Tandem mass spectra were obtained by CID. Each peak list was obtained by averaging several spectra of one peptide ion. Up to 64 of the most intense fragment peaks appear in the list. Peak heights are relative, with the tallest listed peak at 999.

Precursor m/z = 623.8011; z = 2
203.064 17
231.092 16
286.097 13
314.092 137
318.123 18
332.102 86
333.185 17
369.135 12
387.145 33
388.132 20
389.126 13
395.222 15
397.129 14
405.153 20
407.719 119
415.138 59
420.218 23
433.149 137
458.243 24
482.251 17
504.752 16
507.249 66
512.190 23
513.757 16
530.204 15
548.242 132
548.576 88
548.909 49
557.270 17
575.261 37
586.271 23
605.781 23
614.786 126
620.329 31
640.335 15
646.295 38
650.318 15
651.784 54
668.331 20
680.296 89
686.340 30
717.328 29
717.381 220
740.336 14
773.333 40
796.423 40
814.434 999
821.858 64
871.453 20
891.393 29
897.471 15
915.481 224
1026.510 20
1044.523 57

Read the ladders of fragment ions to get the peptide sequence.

The 2+ precursor ion, m/z 623.8011, has neutral mass 1245.588 Da.

y series | from C-terminus | start H2O + H+ (19.018):
y2 333.185: +314.167 = a gap, perhaps K + W
y3 420.218: +87.033 = S
y4 507.249: +87.031 = S
y5 620.329: +113.080 = L/I
y6 717.381: +97.052 = P
y7 814.434: +97.053 = P
y8 915.481: +101.047 = T
y9 1044.523: +129.042 = E
How far from the last y ion to MH+? 202.07 = a gap, perhaps A + M, or C + V, or D + S

Reading the b ions from the N-terminus, with a proton (1.007) as the start:
b2 203.064: +202.057 = a gap, perhaps D + S
b3 332.102: +129.038 = E
b4 433.149: +101.047 = T
b5 530.204: +97.055 = P
b7 740.336: +210.132 = a gap, perhaps L/I + P

Combined: [gap 202.057]ETPPLSS[gap 314.167]. These steps give only the mass of each gap. Read L as L or I.

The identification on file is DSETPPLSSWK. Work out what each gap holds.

202.057 Da is DS, whose residues add up to 202.059.
314.167 Da is WK, whose residues add up to 314.174.
Calculated mass 1245.588 Da; observed 1245.588 Da.

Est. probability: 0.99
Annotation:
| m/z | ion |
|---|---|
| 333.185 | y(2) +WK |
| 420.218 | y(3) +S |
| 507.249 | y(4) +S |
| 620.329 | y(5) +L |
| 717.381 | y(6) +P |
| 814.434 | y(7) +P |
| 407.719 | y(7)++ |
| 915.481 | y(8) +T |
| 458.243 | y(8)++ |
| 1044.523 | y(9) +E |
| 203.064 | b(2) +DS |
| 332.102 | b(3) +E |
| 433.149 | b(4) +T |
| 530.204 | b(5) +P |
| 740.336 | b(7) +PL |
| 796.423 | y(7)-H2O |
| 897.471 | y(8)-H2O |
| 1026.510 | y(9)-H2O |
| 513.757 | y(9)-H2O++ |
| 557.270 | y(10)-H2O++ |
| 314.092 | b(3)-H2O |
| 415.138 | b(4)-H2O |
| 512.190 | b(5)-H2O |
| 405.153 | a(4) |
| 614.786 | parent-H2O++ |
| 231.092 | int. ET |
| 318.123 | int. SET |
| 395.222 | int. PPLS |
| 482.251 | int. PPLSS |
| 668.331 | int. PPLSSW |